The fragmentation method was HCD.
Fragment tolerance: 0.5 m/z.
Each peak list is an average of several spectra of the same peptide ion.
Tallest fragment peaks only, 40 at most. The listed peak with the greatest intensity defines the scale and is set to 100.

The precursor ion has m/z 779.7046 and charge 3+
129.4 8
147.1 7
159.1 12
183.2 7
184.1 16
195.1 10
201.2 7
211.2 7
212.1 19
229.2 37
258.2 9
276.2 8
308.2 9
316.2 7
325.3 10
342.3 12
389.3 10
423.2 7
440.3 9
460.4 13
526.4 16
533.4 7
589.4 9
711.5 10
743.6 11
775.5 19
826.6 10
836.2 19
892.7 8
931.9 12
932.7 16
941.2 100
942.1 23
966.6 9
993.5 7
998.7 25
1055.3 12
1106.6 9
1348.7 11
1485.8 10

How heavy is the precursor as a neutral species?
A neutral mass of 2336.092 Da follows from (m/z − 1.00728) × 3.

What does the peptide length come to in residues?
The peptide has 20 residues.

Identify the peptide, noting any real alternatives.
NNLDPLGQHSDEEIWEALEK
Chance of being right: 99%

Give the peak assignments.
| m/z | ion |
|---|---|
| 147.1 | y1 |
| 276.2 | y2 |
| 389.3 | y3 |
| 460.4 | y4 |
| 589.4 | y5 |
| 775.5 | y6 |
| 1348.7 | y11 |
| 1485.8 | y12 |
| 743.6 | y12²⁺ |
| 836.2 | y14²⁺ |
| 892.7 | y15²⁺ |
| 941.2 | y16²⁺ |
| 998.7 | y17²⁺ |
| 1055.3 | y18²⁺ |
| 229.2 | b2 |
| 342.3 | b3 |
| 258.2 | y2-H2O |
| 211.2 | b2-H2O |
| 212.1 | b2-NH3 |
| 325.3 | b3-NH3 |
| 440.3 | b4-NH3 |
| 201.2 | a2 |
| 526.4 | a5 |
| 159.1 | imm W |